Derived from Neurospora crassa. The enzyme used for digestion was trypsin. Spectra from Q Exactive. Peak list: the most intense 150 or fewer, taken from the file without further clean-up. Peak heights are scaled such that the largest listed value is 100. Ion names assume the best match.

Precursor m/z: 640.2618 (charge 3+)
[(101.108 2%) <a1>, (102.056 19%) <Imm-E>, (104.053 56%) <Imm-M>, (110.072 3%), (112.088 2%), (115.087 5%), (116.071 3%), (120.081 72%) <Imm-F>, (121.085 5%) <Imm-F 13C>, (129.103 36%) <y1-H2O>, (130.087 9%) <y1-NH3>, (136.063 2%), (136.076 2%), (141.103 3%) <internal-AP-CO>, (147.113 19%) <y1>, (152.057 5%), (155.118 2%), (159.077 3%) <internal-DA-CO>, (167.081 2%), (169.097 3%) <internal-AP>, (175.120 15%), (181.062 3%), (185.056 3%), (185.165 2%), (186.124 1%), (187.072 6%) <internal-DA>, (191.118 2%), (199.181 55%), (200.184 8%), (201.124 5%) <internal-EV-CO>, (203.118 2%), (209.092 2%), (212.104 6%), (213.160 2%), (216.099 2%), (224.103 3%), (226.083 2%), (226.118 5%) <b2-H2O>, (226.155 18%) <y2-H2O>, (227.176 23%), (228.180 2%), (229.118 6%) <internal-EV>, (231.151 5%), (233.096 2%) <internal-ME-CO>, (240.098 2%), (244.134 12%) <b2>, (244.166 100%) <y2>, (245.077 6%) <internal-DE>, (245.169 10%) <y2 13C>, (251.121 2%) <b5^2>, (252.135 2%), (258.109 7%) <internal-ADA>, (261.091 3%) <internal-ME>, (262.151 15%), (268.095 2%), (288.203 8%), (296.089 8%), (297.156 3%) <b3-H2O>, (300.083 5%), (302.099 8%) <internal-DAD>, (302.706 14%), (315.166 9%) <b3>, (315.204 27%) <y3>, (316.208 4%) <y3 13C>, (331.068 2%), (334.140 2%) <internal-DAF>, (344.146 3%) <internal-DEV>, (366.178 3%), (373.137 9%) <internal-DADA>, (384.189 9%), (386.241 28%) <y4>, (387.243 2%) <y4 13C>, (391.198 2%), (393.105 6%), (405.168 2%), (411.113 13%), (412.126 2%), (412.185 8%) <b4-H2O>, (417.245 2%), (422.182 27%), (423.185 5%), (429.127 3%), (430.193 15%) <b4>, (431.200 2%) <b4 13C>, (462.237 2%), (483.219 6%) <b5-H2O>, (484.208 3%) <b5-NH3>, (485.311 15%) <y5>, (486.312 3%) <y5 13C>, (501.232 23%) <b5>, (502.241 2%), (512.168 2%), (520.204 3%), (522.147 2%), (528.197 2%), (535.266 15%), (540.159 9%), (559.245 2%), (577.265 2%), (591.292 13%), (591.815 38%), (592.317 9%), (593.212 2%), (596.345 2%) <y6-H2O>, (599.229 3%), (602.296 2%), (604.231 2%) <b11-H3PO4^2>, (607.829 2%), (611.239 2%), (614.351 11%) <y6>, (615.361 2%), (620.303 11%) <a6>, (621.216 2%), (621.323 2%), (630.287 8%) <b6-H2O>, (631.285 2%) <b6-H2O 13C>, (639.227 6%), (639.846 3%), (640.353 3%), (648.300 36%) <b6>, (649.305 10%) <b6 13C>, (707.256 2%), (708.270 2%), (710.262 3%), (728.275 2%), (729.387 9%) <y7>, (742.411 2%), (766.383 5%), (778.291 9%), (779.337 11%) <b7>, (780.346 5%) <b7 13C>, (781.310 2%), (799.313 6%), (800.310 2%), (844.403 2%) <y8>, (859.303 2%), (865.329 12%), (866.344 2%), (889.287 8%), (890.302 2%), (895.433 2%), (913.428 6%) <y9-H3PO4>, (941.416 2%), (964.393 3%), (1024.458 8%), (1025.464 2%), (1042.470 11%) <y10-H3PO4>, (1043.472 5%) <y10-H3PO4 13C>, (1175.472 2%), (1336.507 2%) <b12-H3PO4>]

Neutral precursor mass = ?
That works out to 1917.764 Da: (m/z − 1.00728) × 3.

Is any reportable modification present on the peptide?
Yes. Present: phosphorylation on S9.

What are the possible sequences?
KDADAFMES(+79.97)DDEVAAPK (99%)

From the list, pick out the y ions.
y1, y2, y3, y4, y5, y6, y7 and y8.

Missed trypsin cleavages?
Number missed: 1, directly after K1.

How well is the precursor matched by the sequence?
The m/z should be 640.2641 in theory, so the error is -3.5 ppm.

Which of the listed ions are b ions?
b2, b3, b4, b5, b6 and b7.